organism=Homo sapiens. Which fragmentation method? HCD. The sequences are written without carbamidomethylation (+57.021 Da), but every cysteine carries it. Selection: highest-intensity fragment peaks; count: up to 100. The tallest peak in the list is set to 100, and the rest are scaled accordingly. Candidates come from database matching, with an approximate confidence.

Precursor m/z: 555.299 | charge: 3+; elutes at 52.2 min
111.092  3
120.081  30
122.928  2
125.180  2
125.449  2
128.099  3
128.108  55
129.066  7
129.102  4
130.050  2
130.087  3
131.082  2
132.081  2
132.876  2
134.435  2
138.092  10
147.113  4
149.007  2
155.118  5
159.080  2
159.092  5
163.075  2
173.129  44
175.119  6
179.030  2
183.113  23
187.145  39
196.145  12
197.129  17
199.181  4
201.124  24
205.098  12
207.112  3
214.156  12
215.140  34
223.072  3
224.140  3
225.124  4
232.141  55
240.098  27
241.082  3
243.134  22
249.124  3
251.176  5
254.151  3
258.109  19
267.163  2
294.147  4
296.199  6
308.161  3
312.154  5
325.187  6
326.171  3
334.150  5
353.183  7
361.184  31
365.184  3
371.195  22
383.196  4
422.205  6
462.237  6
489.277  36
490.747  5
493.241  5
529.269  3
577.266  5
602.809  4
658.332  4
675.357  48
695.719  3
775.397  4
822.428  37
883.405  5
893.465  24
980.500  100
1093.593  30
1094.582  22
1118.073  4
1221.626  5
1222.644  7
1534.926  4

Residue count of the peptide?
Its length is 14 residues.

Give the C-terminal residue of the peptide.
Glycine, written G.

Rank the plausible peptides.
1. VTLEQISAFWKREG [high, 99%]

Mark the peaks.
120.081 F immonium, 159.092 W immonium, 173.129 a2, 183.113 b2-H2O, 187.145 internal-TL-CO, 197.129 internal-TL-H2O, 201.124 b2, 215.140 internal-TL, 225.124 internal-LE-H2O, 240.098 internal-EQ-H2O, 243.134 internal-LE, 258.109 internal-EQ, 296.199 b3-H2O, 353.183 internal-LEQ-H2O, 361.184 y3, 371.195 internal-LEQ, 489.277 y4, 490.747 y8²⁺, 602.809 y10-NH3²⁺, 658.332 y5-NH3, 675.357 y5, 822.428 y6, 893.465 y7, 980.500 y8, 1093.593 y9, 1221.626 y10

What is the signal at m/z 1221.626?
You are looking at y10 at m/z 1221.626, which corresponds to the last 10 residues (QISAFWKREG), charge 1+.

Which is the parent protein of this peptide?
Transmembrane protein C16orf54 (C16orf54, Q6UWD8), residues 205 to 218.

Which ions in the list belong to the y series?
y3, y4, y5, y6, y7, y8, y9 and y10.

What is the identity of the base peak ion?
The identity of the m/z 980.500 peak is y8: the last 8 residues (SAFWKREG), charge 1+.